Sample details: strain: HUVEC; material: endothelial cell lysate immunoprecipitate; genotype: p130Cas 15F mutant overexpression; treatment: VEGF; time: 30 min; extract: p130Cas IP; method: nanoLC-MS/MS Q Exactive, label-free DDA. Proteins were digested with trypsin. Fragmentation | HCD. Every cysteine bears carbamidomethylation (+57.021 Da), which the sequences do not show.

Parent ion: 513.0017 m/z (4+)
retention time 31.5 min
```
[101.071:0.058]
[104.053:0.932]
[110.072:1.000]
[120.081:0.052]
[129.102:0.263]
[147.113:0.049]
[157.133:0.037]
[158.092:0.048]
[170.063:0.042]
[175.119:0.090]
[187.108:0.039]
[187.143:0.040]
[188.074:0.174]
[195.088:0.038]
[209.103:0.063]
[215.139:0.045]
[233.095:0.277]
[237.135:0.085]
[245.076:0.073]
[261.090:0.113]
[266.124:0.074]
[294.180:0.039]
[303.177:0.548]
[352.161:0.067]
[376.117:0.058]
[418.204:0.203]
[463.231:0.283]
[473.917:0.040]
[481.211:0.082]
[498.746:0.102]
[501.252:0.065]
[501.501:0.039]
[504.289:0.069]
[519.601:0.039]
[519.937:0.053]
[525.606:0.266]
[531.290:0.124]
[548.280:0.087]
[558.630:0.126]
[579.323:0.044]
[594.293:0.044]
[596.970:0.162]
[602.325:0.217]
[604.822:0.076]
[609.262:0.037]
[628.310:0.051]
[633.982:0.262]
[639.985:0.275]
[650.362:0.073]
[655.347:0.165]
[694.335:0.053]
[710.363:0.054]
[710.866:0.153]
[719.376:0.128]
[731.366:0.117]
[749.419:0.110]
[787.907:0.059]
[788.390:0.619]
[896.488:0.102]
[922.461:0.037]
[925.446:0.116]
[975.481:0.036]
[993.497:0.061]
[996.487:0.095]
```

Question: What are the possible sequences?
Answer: MEDVHQTLVAHGQ[Deamidated]ALDAGR, 99%

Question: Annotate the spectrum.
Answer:
imm. H 110.072
imm. M 104.053
y8 788.390
y3 303.177
y9(2+) 463.231
a2 233.095
y18(3+) 639.985
y15(3+) 525.606
y6 602.325
y4 418.204
y13(2+) 655.347
y17(3+) 596.970
y14-NH3(2+) 710.866
y14(2+) 719.376
y16(3+) 558.630
y5 531.290
y7 731.366
y9 925.446
b2 261.090
y10(2+) 498.746
y10 996.487
y1 175.119
y11(2+) 548.280
VH internal 237.135
y12(2+) 604.822
HQ internal 266.124
ED internal 245.076
DVH internal 352.161
AH internal 209.103
y15(2+) 787.907
b3 376.117
imm. Q 101.071
y14-H2O(2+) 710.363
y1-NH3 158.092
TL internal 215.139
TL-CO internal 187.143
HG internal 195.088